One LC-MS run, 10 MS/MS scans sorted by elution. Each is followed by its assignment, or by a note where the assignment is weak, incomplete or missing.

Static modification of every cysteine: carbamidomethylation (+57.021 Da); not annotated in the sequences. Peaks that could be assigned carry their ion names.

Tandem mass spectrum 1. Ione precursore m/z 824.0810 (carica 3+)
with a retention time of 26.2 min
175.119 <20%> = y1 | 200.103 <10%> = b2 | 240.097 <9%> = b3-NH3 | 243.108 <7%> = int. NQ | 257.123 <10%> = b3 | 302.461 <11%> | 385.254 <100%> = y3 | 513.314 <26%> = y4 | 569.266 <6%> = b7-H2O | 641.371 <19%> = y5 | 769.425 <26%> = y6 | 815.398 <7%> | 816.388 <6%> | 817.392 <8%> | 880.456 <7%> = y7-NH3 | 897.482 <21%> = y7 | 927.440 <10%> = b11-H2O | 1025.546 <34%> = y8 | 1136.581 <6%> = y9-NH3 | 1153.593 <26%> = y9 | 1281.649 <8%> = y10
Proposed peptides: {"AQGTTGATGTVNQQQQQQQQPLR as its M+2 isotope": 0.95}
Share of listed intensity explained: 91%
Cleavages seen: 11 of 22
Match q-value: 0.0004

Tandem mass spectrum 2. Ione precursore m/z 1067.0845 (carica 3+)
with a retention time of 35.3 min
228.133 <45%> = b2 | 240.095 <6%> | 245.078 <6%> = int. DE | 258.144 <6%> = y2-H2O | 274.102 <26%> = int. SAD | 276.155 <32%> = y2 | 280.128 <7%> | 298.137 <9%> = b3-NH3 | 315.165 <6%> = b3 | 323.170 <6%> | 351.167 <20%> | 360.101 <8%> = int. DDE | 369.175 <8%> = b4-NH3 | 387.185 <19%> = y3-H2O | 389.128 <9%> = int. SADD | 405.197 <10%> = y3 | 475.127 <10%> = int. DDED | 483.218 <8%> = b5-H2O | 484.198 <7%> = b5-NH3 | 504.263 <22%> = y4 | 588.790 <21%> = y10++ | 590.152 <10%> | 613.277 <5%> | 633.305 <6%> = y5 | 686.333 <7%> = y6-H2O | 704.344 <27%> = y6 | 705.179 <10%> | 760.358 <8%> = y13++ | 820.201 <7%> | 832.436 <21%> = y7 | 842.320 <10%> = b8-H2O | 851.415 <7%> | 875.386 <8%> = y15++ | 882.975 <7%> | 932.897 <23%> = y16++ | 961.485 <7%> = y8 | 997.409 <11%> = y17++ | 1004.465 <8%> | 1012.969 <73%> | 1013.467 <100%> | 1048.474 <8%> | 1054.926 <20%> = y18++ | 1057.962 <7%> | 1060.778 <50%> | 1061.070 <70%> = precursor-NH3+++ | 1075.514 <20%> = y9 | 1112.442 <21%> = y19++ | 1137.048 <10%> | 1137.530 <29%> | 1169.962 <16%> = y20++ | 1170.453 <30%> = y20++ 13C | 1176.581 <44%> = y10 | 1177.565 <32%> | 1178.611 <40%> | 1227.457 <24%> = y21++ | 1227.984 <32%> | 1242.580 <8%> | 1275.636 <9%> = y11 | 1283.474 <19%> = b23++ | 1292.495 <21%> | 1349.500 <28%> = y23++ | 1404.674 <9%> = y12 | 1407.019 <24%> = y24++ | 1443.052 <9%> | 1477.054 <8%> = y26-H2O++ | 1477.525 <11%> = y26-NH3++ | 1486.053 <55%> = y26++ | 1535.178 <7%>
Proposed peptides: {"QVSADDEDDDDEDDDDEVTNEKAEVEEK as its M+1 isotope": 0.99}
Share of listed intensity explained: 60%
Cleavages seen: 23 of 27
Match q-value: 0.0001

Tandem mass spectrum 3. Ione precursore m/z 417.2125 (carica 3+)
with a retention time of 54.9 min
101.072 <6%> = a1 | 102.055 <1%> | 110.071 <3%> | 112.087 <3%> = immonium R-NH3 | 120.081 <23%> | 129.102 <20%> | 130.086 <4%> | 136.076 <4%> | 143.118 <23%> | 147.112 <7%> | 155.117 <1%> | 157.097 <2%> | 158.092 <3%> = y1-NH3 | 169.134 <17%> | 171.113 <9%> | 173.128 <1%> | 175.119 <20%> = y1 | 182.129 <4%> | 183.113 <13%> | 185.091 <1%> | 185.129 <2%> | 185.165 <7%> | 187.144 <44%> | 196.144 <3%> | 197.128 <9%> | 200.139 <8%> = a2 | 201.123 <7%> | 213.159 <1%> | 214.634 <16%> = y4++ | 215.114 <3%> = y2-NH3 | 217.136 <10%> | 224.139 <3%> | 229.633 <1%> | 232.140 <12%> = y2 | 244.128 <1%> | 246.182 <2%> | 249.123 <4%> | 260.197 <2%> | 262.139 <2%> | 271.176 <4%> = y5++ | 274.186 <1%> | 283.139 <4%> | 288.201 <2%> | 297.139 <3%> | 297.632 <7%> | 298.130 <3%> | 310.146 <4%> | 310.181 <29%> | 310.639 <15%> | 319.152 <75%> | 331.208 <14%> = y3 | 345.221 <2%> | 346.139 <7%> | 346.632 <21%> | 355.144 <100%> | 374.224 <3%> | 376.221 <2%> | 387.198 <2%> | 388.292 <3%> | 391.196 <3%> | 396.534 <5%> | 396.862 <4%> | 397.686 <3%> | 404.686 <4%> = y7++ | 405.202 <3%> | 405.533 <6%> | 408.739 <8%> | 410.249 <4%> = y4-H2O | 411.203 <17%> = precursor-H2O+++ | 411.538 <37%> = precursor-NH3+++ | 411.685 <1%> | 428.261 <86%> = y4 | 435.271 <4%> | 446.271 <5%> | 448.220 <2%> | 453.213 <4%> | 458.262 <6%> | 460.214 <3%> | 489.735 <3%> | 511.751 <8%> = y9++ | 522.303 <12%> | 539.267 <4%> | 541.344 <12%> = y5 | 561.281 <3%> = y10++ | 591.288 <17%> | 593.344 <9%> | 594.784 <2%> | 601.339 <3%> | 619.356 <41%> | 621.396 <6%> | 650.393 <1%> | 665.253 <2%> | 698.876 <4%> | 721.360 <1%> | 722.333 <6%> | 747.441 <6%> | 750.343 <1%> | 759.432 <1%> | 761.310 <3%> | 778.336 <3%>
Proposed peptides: {"QVTINDLPVGR + a calcium ion in place of two protons (+37.947 Da) (site open)": 0.90}

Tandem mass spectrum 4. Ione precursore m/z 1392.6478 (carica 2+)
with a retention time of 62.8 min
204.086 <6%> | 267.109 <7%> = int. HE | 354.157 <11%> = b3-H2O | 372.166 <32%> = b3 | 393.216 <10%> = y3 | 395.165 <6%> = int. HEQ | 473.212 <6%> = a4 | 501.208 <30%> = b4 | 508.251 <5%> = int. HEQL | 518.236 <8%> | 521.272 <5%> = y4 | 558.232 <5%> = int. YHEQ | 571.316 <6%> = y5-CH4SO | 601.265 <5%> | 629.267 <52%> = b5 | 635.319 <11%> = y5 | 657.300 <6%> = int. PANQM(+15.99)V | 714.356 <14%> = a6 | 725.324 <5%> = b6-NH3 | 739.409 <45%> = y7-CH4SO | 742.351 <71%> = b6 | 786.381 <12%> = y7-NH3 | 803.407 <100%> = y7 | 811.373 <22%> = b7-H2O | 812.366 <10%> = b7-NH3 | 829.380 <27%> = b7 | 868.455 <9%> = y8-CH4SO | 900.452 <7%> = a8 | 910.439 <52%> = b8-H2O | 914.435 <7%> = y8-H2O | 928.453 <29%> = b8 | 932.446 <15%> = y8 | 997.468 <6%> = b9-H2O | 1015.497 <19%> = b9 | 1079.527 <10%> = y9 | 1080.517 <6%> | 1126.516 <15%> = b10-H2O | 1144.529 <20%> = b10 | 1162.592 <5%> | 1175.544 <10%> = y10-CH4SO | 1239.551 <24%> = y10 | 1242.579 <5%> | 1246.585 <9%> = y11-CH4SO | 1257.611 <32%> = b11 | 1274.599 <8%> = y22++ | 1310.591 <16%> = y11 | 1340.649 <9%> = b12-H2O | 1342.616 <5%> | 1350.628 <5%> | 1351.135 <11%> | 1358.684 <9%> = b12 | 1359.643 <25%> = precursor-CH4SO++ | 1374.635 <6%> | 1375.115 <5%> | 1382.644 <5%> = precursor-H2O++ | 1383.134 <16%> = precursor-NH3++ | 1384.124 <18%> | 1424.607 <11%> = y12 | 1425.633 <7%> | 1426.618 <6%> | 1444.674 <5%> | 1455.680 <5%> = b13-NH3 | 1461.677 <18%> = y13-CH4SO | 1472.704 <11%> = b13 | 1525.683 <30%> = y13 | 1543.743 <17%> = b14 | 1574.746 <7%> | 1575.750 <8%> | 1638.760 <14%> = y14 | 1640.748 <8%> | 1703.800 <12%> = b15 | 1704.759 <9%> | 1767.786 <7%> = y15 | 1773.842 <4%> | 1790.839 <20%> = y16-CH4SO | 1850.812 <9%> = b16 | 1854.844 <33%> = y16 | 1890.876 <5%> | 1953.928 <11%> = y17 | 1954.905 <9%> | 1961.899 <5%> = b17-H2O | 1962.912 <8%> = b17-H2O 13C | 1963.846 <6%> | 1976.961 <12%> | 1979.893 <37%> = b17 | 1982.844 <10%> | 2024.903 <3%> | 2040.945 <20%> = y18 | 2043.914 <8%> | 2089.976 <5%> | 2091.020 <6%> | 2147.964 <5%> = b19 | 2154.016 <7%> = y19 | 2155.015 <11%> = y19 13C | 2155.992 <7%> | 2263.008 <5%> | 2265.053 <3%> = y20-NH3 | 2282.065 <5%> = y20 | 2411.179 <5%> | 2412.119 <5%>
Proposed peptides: {"AYHEQLSVSEITNACFEPANQM(+15.99)VK as its M+2 isotope": 0.99}
Share of listed intensity explained: 84%
Cleavages seen: 19 of 23
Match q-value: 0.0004

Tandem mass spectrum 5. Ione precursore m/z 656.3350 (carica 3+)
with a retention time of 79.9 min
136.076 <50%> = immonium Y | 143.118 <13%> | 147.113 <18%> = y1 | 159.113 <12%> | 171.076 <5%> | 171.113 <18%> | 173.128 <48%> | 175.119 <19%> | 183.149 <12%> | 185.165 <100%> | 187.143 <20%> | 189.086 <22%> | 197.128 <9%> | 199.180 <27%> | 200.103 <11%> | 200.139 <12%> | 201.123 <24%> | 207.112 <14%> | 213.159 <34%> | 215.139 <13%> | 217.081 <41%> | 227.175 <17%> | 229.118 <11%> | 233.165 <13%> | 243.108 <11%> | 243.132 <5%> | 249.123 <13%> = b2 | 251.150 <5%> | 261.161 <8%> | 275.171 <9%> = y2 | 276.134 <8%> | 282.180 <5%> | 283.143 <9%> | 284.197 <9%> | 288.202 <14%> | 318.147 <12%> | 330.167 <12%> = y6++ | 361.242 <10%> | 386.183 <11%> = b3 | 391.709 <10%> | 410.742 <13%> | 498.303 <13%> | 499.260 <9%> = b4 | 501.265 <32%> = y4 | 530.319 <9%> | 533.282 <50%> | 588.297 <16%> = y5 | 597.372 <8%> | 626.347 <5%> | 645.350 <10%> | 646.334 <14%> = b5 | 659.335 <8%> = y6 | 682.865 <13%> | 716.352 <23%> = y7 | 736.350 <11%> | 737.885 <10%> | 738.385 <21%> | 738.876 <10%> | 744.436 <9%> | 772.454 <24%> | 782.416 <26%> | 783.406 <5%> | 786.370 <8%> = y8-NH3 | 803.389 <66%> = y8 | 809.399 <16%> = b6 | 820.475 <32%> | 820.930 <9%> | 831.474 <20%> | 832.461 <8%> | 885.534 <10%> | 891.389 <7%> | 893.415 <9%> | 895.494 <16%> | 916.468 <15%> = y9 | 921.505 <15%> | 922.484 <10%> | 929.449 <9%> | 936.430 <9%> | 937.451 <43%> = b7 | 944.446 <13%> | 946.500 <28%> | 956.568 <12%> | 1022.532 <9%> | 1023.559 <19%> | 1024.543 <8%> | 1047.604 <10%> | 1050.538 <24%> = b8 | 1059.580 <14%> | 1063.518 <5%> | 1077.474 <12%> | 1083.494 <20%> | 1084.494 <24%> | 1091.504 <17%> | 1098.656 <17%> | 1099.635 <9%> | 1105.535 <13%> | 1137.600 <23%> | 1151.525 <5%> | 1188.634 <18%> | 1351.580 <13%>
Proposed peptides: {"TFHIFYQLLSGASPEQK as its M+1 isotope": 0.90}
Share of listed intensity explained: 23%
Cleavages seen: 14 of 16
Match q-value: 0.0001

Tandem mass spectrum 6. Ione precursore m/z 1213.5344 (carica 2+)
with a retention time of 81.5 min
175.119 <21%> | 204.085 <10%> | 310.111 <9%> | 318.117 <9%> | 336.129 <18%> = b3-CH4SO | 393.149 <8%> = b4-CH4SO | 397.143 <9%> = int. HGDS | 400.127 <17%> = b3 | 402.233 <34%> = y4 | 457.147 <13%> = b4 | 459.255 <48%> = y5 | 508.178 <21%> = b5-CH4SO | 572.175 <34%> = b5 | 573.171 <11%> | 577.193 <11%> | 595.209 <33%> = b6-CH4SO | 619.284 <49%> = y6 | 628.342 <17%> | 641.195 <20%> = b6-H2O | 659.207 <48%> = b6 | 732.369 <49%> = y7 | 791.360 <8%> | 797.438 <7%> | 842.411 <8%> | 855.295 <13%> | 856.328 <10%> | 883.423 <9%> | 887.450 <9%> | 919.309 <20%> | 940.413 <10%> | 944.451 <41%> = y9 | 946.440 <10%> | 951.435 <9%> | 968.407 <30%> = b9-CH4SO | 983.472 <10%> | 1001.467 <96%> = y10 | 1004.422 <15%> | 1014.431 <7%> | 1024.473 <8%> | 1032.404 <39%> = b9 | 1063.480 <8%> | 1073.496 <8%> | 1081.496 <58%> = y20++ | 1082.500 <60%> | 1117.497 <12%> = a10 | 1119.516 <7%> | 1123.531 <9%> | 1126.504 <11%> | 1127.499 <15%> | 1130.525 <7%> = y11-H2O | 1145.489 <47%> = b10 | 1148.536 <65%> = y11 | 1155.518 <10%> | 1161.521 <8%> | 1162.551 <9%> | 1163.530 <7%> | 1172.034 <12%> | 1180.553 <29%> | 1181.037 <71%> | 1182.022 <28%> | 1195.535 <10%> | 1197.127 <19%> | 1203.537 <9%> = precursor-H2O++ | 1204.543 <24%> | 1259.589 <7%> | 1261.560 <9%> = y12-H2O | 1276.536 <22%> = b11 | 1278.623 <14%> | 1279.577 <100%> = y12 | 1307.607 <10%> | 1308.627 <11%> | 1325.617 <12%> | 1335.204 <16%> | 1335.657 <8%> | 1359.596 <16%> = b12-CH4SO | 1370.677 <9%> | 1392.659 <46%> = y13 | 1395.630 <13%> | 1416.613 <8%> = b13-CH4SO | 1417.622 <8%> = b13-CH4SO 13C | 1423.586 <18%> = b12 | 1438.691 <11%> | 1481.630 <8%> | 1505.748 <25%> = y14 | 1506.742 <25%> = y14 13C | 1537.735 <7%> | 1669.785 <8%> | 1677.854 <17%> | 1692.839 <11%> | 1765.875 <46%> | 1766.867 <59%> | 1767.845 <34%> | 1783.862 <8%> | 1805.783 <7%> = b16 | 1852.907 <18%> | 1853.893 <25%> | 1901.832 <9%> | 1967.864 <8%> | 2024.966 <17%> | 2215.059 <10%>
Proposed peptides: {"DM(+15.99)HGDSPYLIMFGPDICGPGTK as its M+2 isotope": 0.99}
Share of listed intensity explained: 53%
Cleavages seen: 15 of 21
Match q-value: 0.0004

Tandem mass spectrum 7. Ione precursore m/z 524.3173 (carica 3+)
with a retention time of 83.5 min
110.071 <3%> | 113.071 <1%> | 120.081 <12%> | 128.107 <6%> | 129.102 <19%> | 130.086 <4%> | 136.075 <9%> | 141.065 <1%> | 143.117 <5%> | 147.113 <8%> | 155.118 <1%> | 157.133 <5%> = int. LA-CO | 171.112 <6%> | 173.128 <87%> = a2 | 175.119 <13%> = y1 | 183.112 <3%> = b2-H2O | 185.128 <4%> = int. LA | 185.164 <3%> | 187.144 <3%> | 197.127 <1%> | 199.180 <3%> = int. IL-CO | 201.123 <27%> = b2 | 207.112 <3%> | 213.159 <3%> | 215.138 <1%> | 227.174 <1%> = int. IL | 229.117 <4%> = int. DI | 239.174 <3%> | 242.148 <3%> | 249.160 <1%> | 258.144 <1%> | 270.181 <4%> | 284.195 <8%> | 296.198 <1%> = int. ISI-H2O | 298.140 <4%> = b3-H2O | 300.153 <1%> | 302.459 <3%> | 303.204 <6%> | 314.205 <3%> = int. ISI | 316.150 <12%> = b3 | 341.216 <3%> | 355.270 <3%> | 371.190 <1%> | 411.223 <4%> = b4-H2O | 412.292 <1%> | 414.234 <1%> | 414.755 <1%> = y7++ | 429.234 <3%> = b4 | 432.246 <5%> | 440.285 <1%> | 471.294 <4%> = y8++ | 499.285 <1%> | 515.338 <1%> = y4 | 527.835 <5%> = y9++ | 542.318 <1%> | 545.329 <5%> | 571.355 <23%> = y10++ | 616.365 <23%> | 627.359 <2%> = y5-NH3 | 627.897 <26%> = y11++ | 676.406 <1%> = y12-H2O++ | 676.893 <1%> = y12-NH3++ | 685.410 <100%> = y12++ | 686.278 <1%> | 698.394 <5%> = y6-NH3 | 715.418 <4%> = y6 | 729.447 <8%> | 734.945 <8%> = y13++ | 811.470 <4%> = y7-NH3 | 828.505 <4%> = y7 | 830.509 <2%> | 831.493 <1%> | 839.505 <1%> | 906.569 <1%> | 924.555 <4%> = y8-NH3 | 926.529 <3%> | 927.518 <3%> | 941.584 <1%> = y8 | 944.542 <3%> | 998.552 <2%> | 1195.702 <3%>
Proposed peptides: {"TVDISILLAEAIRR as its M+1 isotope": 0.99}
Share of listed intensity explained: 65%
Cleavages seen: 10 of 13
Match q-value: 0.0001

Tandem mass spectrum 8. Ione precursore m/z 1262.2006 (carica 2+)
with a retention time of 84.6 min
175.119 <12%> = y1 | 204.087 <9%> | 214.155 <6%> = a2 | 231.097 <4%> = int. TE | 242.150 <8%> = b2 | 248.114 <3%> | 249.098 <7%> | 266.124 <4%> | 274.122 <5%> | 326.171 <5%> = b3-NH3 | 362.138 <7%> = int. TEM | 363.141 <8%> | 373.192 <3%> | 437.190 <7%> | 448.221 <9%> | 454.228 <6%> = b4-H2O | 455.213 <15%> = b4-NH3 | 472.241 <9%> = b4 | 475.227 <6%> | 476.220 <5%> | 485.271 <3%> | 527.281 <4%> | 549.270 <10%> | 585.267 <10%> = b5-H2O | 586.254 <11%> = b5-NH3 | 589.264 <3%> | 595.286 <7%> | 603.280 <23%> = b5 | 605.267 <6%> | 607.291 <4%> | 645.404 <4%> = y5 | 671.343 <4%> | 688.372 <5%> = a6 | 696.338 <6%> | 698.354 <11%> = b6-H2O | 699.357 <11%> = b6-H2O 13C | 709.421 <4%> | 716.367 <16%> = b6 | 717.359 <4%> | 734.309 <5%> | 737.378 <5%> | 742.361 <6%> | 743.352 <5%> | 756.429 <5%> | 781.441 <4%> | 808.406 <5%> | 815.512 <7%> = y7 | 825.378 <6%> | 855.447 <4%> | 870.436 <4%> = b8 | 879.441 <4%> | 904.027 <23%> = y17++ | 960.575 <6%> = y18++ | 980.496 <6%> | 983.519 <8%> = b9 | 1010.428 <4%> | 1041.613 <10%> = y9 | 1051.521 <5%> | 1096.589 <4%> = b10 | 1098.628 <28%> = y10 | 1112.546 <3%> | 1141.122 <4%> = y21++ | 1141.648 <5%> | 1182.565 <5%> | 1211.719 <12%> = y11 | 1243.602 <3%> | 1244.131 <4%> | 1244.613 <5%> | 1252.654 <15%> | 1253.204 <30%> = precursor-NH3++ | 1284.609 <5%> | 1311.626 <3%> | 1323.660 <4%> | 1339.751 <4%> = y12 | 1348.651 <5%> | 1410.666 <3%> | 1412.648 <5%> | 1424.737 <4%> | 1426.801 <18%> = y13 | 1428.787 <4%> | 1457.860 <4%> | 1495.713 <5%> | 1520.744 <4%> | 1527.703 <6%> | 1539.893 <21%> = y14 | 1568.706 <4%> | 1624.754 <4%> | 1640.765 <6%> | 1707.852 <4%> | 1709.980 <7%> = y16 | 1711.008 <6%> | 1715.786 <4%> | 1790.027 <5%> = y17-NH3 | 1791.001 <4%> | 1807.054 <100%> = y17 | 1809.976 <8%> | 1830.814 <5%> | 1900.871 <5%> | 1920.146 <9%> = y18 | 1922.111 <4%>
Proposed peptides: {"QITEMLPGILSQLGPEGLTQLKR as its M+1 isotope": 0.99}
Share of listed intensity explained: 58%
Cleavages seen: 15 of 22
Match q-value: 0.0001

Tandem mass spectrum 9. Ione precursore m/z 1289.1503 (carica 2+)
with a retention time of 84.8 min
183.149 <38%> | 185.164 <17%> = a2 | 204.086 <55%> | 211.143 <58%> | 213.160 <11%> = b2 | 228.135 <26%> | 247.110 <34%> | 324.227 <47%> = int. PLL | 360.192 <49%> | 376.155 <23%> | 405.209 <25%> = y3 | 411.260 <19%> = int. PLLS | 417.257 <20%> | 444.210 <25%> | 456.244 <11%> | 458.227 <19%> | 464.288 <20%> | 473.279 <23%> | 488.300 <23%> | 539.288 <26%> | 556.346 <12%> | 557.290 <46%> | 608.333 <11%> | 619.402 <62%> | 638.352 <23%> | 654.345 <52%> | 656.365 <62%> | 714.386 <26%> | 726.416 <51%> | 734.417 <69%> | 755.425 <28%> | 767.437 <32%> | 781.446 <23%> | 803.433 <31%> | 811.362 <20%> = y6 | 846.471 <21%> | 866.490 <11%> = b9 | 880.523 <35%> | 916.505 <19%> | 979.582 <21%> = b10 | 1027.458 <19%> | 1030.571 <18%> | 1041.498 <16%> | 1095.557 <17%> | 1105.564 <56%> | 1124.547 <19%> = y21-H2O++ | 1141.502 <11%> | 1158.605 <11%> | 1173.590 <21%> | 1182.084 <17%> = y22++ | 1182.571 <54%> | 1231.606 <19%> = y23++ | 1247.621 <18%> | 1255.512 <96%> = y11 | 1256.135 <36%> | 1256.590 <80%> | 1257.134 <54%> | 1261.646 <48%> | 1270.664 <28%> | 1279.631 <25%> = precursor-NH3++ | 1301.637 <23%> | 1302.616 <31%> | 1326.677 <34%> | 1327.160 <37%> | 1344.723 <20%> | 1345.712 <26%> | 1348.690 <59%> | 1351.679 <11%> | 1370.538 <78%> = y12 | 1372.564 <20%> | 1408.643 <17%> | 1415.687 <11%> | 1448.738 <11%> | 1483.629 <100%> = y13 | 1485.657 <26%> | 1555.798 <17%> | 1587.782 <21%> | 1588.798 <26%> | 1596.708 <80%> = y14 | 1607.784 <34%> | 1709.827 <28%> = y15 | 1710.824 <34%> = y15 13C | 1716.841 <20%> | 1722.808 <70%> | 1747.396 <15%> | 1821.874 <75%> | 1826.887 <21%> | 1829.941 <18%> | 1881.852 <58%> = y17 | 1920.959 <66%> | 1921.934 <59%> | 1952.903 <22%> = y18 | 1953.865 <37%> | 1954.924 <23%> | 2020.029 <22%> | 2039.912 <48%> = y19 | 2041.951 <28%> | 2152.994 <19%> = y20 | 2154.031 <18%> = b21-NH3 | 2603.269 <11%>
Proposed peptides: {"LVPLLSAGDIIIDGGNSEYQDTER as its M+2 isotope": 0.99}
Share of listed intensity explained: 25%
Cleavages seen: 13 of 23
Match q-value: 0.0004

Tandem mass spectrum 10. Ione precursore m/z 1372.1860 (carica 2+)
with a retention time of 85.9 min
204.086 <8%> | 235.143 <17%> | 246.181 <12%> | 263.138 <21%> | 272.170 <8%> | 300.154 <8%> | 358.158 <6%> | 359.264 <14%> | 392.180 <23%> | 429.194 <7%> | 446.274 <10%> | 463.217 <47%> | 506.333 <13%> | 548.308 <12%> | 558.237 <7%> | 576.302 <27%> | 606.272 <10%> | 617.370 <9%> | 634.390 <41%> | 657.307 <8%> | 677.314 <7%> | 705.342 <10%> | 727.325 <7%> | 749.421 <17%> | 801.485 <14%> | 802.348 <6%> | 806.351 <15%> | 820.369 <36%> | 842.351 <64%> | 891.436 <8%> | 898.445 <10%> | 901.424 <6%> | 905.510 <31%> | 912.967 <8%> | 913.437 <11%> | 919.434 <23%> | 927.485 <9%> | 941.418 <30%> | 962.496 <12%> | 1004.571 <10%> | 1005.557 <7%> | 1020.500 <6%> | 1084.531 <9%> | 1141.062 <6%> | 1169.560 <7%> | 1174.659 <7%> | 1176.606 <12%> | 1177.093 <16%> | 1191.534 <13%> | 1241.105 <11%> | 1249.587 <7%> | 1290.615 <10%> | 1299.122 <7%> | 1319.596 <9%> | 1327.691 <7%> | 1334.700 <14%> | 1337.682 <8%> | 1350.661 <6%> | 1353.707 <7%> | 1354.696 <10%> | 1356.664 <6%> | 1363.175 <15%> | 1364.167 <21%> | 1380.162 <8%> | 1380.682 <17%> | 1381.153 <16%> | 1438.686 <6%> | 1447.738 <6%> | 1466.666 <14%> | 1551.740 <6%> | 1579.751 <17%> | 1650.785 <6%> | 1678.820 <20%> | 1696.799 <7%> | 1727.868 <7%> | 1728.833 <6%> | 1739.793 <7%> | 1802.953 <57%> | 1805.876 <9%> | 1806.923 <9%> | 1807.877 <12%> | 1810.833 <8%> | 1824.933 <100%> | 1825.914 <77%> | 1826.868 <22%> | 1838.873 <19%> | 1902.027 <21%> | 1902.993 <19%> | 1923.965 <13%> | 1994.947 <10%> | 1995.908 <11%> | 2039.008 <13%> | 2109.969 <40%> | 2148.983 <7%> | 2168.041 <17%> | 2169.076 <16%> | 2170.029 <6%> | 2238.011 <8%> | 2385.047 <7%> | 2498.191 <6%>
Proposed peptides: unknown

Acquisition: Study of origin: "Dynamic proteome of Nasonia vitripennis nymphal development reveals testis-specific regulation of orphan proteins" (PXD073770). Sample origin: Nasonia vitripennis. Proteolysis was carried out with trypsin. Tandem mass spectra were obtained on Q Exactive HF.